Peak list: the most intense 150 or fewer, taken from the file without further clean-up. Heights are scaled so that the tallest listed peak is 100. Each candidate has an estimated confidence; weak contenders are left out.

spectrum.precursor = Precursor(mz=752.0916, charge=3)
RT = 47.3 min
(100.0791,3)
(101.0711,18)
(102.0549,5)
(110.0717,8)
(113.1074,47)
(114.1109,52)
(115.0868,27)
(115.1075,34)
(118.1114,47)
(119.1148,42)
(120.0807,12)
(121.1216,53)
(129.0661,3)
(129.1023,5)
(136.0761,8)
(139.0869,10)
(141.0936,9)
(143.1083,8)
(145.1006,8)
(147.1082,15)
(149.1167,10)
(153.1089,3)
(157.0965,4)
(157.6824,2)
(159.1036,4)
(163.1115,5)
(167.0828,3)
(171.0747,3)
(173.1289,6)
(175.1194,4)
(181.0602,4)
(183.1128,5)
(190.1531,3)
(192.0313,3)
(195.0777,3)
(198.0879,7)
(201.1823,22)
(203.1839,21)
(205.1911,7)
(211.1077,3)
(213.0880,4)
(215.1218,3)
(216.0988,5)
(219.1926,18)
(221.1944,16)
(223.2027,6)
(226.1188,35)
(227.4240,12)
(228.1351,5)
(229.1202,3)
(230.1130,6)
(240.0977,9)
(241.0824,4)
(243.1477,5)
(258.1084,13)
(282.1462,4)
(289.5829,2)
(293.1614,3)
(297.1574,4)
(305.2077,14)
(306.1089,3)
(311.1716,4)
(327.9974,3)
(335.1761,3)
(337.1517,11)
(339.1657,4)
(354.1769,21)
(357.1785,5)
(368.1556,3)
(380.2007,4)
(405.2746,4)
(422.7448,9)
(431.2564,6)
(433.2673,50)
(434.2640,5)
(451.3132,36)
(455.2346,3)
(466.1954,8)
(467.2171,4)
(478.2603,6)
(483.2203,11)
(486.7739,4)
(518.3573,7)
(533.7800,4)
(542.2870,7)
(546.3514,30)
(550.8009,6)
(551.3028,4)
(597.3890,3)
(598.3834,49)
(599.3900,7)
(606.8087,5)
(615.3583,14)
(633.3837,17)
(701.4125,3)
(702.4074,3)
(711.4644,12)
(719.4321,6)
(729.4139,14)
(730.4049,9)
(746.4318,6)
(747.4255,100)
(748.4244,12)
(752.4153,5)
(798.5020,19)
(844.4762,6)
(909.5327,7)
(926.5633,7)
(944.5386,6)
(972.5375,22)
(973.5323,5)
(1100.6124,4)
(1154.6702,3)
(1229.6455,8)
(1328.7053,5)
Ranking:
  (itraq8)-QLSNPQQEVQSIFK(itraq8): 0.99
Formula: C86[13C]14H164N26[15N]2O30 | Matched intensity: 64% | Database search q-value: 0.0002 | Neutral mass: 2253.253 Da | Order not fixed by the main ion series: none
Annotated peaks: b4 at 747.4255 | reporter ion at 121.1216 | reporter ion at 114.1109 | b1 at 433.2673 | y2 at 598.3834 | reporter ion at 113.1074 | reporter ion at 118.1114 | reporter ion at 119.1148 | y1 at 451.3132 | internal PQ at 226.1188 | reporter ion at 115.1075 | b2 at 546.3514 | b6 at 972.5375 | internal PQQ at 354.1769 | y4 at 798.5020 | immonium Q at 101.0711 | b3 at 633.3837 | b4-H2O at 729.4139 | internal QE at 258.1084 | b4 iso1 at 748.4244 | y3 at 711.4644 | internal PQQE at 483.2203 | internal QE-H2O at 240.0977 | b4-NH3 at 730.4049 | b8 at 1229.6455 | y2 iso1 at 599.3900 | y5 at 926.5633 | internal QS-H2O at 198.0879 | y5-NH3 at 909.5327 | a2 at 518.3573 | a6 at 944.5386 | a4 at 719.4321 | internal QE-CO at 230.1130 | b5 at 844.4762 | internal QS at 216.0988 | b6 iso1 at 973.5323 | internal VQ at 228.1351 | b9 at 1328.7053 | immonium E at 102.0549 | b7 at 1100.6124 | a1 at 405.2746 | y7 at 1154.6702

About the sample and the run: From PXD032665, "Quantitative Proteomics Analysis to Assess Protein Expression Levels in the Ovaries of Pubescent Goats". The sample was sourced from Capra hircus. The sample: strain: Anhui white goat; material: ovary; itraq mix: prepubertal and pubertal ovaries. Cleaved with trypsin. MS/MS acquired on Q Exactive HF.